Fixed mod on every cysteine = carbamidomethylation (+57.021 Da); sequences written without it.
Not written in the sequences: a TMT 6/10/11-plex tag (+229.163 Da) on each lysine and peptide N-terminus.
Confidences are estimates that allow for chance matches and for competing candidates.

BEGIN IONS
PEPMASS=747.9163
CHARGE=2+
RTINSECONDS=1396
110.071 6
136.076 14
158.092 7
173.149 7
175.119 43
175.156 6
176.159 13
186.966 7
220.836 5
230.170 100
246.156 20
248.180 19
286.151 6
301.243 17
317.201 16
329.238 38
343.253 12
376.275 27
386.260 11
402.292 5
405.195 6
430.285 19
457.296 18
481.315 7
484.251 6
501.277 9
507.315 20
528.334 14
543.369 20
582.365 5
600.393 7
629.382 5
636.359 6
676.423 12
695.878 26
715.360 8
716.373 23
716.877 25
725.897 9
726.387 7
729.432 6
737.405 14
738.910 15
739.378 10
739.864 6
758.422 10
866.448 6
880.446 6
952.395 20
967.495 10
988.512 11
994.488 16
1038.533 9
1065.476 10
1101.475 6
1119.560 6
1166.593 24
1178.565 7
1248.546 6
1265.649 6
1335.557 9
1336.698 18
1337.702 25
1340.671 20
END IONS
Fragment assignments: 376.275 is y1 +K; 507.315 is y2 +M; 636.359 is y3 +E; 737.405 is y4 +T; 866.448 is y5 +E; 967.495 is y6 +T; 484.251 is y6^2; 1038.533 is y7 +A; 1166.593 is y9 +GA; 329.238 is b1 +V; 386.260 is b2 +G; 457.296 is b3 +A; 528.334 is b4 +A; 629.382 is b5 +T; 758.422 is b6 +E; 988.512 is b8 +TE; 1119.560 is b9 +M; 301.243 is a1; 738.910 is precursor-H2O^2; 230.170 is tag ion
ID: VGAATETEMK
Est. probability: 99%
Mods: only the fixed ones
Precursor error: +1.0 ppm
Intensity explained: 41%
Cleavages seen: 9 of 9
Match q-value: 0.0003
Organism: Oceanidesulfovibrio marinus
Cleavage: one end was not made by the enzyme

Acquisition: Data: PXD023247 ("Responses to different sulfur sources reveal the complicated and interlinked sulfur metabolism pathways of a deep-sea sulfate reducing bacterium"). Organism of origin: Oceanidesulfovibrio marinus. The sample: run type: fraction series; strain: CS1; material: cells. Proteins were cut into peptides with trypsin. Data were collected with HCD fragmentation on Q Exactive Plus.